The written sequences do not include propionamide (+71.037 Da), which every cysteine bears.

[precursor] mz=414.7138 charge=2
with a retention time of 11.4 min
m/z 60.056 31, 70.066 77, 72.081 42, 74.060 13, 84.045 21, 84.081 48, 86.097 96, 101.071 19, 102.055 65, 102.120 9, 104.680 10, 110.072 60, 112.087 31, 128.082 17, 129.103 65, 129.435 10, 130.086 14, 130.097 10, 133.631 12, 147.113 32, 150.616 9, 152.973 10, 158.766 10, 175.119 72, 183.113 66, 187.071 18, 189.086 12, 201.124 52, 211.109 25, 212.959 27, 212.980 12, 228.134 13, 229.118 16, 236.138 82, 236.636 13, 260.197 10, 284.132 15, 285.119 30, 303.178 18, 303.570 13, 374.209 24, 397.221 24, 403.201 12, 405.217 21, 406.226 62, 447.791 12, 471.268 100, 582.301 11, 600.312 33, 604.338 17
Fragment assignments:
| m/z | ion |
|---|---|
| 175.119 | y1 |
| 303.178 | y3 |
| 471.268 | y5 |
| 236.138 | y5++ |
| 600.312 | y6 |
| 229.118 | b2 |
| 582.301 | y6-H2O |
| 211.109 | b2-H2O |
| 102.055 | a1 |
| 201.124 | a2 |
| 70.066 | imm. P |
| 72.081 | imm. V |
| 84.045 | imm. E-H2O |
| 112.087 | imm. R-NH3 |
Putative peptide: EVEPAGAR - 99%
PTMs: none
Elemental formula: C34H57N11O13
Mass error: -0.8 ppm
Taxon: Bos taurus
Residues the ladder does not order: E1-V2, P4-A5, G6-A7

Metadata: Derived from Bos taurus. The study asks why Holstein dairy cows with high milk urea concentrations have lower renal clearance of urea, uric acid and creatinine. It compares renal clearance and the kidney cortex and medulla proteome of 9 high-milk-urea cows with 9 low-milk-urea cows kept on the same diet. The proteins underwent trypsin digestion. The experiment used Q Exactive HF as its mass spectrometer.